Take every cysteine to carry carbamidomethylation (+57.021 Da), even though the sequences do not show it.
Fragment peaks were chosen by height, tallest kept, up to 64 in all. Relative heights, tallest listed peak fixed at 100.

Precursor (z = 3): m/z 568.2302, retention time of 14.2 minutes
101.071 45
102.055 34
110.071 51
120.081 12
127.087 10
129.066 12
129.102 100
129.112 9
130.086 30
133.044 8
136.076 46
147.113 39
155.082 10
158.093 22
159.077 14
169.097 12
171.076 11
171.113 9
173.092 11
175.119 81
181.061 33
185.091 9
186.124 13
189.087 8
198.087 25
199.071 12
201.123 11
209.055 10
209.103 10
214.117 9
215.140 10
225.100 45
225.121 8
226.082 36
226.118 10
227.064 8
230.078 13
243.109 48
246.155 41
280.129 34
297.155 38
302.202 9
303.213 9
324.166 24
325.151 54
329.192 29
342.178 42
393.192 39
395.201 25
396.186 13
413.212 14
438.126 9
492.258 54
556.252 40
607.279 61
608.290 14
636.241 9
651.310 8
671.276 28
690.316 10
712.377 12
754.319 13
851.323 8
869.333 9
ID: QNVAQNDDM[Oxidation]DYM[Oxidation]AR
Est. probability: 99%
Mods: oxidation on M9 and oxidation on M12
Formula: C66H103N21O28S2
Monoisotopic mass: 1701.6723 Da
Share of listed intensity explained: 56%
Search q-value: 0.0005
Observed mass: 1701.669 Da
Order not shown by the fragments: Q1-N2, Q5-M9
Peaks accounted for: 101.07 is a1; 129.11 is Imm-R; 136.08 is Imm-Y; 158.09 is y1-NH3; 171.11 is internal VA; 175.12 is y1; 186.12 is internal NV-CO; 214.12 is internal NV; 225.10 is b2-H2O; 226.08 is b2-NH3; 230.08 is internal ND; 243.11 is b2; 246.16 is y2; 324.17 is b3-H2O; 325.15 is b3-NH3; 329.19 is y3-CH4SO; 342.18 is b3; 393.19 is y3; 395.20 is b4-H2O; 396.19 is b4-NH3; 413.21 is b4; 492.26 is y4-CH4SO; 556.25 is y4; 607.28 is y5-CH4SO; 671.28 is y5; 754.32 is y6-CH4SO

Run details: The sample is from Phaeodactylum tricornutum. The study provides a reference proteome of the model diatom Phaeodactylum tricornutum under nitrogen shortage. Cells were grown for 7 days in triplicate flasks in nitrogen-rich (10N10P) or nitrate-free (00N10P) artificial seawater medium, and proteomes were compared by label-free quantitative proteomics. Conditions of this sample: strain: Pt1 CCMP2561; material: cells; time: 7 days. Enzyme: trypsin. Instrument and fragmentation method: Q Exactive HF, HCD.